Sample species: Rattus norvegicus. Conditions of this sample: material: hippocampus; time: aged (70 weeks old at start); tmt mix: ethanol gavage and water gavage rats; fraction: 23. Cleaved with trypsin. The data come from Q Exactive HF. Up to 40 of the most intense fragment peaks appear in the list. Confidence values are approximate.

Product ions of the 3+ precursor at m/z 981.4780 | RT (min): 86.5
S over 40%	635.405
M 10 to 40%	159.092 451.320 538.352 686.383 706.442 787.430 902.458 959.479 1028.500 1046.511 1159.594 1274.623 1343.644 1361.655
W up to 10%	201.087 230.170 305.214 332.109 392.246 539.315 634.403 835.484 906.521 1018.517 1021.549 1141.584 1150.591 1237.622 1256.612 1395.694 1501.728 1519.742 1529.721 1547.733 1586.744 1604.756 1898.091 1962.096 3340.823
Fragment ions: 451.320 = y1 +K(tmtpro), 538.352 = y2 +S, 635.405 = y3 +P, 706.442 = y4 +A, 835.484 = y5 +E, 906.521 = y6 +A, 1021.549 = y7 +D, 1150.591 = y8 +E, 1237.622 = y9 +S, 1395.694 = y11 +GT, 392.246 = b1 +(tmtpro)-S, 539.315 = b2 +F, 686.383 = b3 +F, 787.430 = b4 +T, 902.458 = b5 +D, 959.479 = b6 +G, 1046.511 = b7 +S, 1159.594 = b8 +L, 1274.623 = b9 +D, 1361.655 = b10 +S, 1547.733 = b11 +W, 1604.756 = b12 +G, 1028.500 = b7-H2O, 1141.584 = b8-H2O, 1256.612 = b9-H2O, 1343.644 = b10-H2O, 1529.721 = b11-H2O, 1586.744 = b12-H2O, 1018.517 = a7, 1519.742 = a11, 201.087 = int. AE, 332.109 = int. SED, 159.092 = imm W, 305.214 = intact tag
Likeliest peptide: (tmtpro)-SFFTDGSLDSWGTSEDAEAPSK(tmtpro) (confidence 99%)
Modifications: a TMTpro tag on the N-terminus and a TMTpro tag on K22
Chemical formula: C117[13C]14H194N26[15N]4O46
Precursor mass error: +0.2 ppm
Bond coverage: 21 of 21
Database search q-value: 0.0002
Precursor neutral mass: 2941.412 Da